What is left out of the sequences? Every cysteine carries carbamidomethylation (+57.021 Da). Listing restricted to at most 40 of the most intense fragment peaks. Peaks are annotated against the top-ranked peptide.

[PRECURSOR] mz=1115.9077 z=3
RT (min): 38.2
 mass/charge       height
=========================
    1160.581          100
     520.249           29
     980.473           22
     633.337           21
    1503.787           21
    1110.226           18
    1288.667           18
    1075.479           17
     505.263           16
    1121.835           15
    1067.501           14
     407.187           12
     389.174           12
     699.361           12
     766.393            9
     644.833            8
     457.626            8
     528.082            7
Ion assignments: y5 = 505.263 | b5 = 520.249 | b6 = 633.337 | y13^2 = 644.833 | b13^2 = 699.361 | p-NH3^3 = 1110.226 | y12 = 1160.581 | y13 = 1288.667
Call: (-17.03)-QASHLLKYDSTLGIFDADVKPSGETAISVDGK
Match probability: 60%

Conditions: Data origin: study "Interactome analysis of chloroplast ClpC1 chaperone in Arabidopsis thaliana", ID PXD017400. The origin of the sample is Arabidopsis thaliana. Experimental condition: material: rosette leaf, StrepTactin affinity eluate. Enzymatic digestion was performed using trypsin. What were the spectra measured on? Q Exactive.